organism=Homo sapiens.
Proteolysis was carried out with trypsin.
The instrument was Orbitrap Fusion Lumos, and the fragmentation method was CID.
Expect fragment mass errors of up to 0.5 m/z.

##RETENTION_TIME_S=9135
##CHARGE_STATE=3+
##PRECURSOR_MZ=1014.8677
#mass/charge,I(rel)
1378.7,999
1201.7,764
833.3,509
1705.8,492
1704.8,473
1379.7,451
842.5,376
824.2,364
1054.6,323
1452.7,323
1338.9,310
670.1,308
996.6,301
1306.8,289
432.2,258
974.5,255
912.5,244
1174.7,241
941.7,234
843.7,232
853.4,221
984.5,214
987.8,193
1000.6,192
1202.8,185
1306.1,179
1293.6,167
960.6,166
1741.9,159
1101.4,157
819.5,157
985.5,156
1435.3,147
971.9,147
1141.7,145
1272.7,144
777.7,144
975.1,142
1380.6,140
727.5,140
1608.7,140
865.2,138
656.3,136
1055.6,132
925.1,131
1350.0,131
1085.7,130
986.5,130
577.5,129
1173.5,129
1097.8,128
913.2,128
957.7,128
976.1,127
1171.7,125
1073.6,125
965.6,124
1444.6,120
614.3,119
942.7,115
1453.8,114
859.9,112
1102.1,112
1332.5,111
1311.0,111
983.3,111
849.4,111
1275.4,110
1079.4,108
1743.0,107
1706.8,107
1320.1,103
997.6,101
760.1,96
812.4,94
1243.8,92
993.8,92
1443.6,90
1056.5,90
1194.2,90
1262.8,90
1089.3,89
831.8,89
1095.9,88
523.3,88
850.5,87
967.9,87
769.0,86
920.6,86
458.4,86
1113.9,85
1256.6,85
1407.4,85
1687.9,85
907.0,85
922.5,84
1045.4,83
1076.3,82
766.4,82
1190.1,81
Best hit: (tmt)-DLGVLDVIFHPTQPWVFSSGADGTVR (confidence 99%)
Modifications: a TMT 6/10/11-plex tag on the N-terminus; Molecular formula: C137[13C]4H213N34[15N]O40; Calculated monoisotopic mass: 3041.5814 Da; Share of listed intensity explained: 47%; Protein match: Ribosome biogenesis protein BOP1 (BOP1, Q14137); Location: 718-743; Organism: Homo sapiens; Precursor neutral mass: 3041.581 Da; Order taken from the database: G3-V4, V7-I8, P11-T12, P14-W15, S18-D22, G23-R26
Fragment matches:
mz,ion
432.2,y4
458.4,b2
614.3,b4
670.1,b10(2+)
727.5,b5
769.0,b12(2+)
824.2,b13-H2O(2+)
833.3,b13(2+)
842.5,b6
843.7,b6 isotope
849.4,y9
974.5,b15(2+)
996.6,y10
997.6,y10 isotope
1054.6,b8
1055.6,b8 isotope
1097.8,b17(2+)
1101.4,y20(2+)
1201.7,b9
1202.8,b9 isotope
1293.6,y24(2+)
1306.1,b22(2+)
1338.9,b10
1350.0,y25(2+)
1378.7,y13
1379.7,y13 isotope
1704.8,y16
1705.8,y16 isotope